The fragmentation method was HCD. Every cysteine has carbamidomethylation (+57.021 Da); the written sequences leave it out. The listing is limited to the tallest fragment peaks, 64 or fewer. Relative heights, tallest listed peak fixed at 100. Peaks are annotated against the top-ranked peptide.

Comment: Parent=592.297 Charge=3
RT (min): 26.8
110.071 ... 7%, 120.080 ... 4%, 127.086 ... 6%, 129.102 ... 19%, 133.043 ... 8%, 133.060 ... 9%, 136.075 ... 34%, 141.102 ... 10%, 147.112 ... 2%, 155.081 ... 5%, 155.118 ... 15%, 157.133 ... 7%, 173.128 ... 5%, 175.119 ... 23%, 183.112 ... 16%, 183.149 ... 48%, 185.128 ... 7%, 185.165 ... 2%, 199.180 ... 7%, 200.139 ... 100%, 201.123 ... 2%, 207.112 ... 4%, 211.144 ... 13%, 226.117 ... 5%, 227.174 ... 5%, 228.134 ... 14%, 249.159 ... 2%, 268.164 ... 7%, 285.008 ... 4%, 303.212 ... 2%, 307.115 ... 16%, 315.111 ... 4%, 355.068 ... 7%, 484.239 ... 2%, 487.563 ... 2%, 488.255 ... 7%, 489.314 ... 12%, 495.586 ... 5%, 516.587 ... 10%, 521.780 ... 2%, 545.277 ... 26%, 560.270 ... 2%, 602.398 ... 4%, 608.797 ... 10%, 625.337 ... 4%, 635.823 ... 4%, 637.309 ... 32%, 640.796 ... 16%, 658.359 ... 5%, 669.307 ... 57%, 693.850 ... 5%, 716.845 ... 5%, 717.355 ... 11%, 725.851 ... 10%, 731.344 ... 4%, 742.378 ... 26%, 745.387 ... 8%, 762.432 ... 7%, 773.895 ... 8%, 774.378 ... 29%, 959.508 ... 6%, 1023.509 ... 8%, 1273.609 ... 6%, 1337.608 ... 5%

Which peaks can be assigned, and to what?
{"175.119": "y(1)", "303.212": "y(2)", "489.314": "y(4)", "602.398": "y(5)", "762.432": "y(6)", "1023.509": "y(9)", "640.796": "y(11) 2+", "1337.608": "y(12)", "669.307": "y(12) 2+", "725.851": "y(13) 2+", "484.239": "y(13) 3+", "774.378": "y(14) 2+", "516.587": "y(14) 3+", "228.134": "b(2)", "959.508": "y(9)-CH4SO", "608.797": "y(11)-CH4SO 2+", "1273.609": "y(12)-CH4SO", "637.309": "y(12)-CH4SO 2+", "693.850": "y(13)-CH4SO 2+", "716.845": "y(13)-H2O 2+", "742.378": "y(14)-CH4SO 2+", "200.139": "a(2)", "268.164": "int PIG", "315.111": "int GPC", "133.043": "imm. C(cam)"}

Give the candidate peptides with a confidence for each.
NIPIGPCGGM[Oxidation]CLSVKR
Assignment confidence: very strong, 99%